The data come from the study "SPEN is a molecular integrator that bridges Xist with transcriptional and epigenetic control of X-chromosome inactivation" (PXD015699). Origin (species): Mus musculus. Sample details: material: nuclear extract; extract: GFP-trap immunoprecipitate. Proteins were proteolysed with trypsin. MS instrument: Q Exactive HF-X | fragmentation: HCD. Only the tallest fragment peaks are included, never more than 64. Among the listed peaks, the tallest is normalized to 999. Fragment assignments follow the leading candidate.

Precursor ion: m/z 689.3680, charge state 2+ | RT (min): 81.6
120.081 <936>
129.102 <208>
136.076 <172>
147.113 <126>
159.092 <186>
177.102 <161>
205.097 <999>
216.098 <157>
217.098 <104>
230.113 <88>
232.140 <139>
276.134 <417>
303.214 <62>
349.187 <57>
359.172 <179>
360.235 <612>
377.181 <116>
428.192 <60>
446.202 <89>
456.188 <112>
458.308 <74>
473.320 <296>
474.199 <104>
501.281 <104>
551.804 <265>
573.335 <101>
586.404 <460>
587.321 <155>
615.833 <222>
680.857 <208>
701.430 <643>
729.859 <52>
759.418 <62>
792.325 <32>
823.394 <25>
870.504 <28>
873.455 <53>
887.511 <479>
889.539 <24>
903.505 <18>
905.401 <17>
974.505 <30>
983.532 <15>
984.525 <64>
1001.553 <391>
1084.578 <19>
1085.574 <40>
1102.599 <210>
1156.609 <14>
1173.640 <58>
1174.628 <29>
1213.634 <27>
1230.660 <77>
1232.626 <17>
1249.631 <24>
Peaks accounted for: 147.113 is y1, 303.214 is y2, 360.235 is y3, 473.320 is y4, 586.404 is y5, 701.430 is y6, 887.511 is y7, 1001.553 is y8, 501.281 is y8²⁺, 1102.599 is y9, 551.804 is y9²⁺, 1173.640 is y10, 587.321 is y10²⁺, 1230.660 is y11, 615.833 is y11²⁺, 205.097 is b2, 276.134 is b3, 377.181 is b4, 792.325 is b7, 129.102 is y1-H2O, 984.525 is y8-NH3, 1085.574 is y9-NH3, 1156.609 is y10-NH3, 359.172 is b4-H2O, 474.199 is b5-NH3, 177.102 is a2, 349.187 is a4, 680.857 is prec-NH3²⁺, 216.098 is internal TN, 230.113 is internal GAT, 120.081 is immonium F, 159.092 is immonium W
Best match: FGATNWDLIGRK - firm
Formula: C63H96N18O17 | Precursor error: +1.0 ppm | Bond coverage: 11 of 11 | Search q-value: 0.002 | Organism: Mus musculus | Precursor neutral mass: 1376.721 Da | Residues whose order the peaks leave open: none